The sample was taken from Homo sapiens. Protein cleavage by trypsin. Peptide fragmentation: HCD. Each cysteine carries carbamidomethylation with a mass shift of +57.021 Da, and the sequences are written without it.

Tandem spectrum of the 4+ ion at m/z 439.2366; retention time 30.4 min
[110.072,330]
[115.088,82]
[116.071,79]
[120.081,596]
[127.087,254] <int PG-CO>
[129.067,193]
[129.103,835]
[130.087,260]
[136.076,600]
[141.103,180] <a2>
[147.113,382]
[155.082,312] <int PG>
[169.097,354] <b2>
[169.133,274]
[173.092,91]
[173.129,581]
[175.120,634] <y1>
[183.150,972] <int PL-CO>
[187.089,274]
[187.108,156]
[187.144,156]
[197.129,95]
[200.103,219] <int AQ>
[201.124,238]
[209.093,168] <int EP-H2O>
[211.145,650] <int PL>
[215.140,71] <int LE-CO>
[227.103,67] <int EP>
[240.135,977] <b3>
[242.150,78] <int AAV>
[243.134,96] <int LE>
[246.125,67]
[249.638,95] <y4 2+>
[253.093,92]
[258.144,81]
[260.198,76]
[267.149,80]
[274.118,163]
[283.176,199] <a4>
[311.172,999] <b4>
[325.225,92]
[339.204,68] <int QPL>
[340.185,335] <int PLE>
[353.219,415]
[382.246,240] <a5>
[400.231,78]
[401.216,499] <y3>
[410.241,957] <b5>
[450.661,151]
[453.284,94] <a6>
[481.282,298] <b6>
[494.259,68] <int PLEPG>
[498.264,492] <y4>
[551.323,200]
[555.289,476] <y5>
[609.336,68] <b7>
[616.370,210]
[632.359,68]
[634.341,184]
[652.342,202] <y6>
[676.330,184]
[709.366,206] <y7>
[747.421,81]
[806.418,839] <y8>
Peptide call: PAAAVAQPLEPGPGPPER
Conf.: firm
Molecular formula: C78H124N22O24 | Calculated mass: 1752.9159 Da | Error: +0.8 ppm | Matched intensity: 60% | Source protein: BTB/POZ domain-containing protein KCTD2 (KCTD2, Q14681) | Residues: 47-64 | Species: Homo sapiens | Precursor neutral mass: 1752.917 Da | Order not shown by the fragments: P1-A2, P8-E10, P16-E17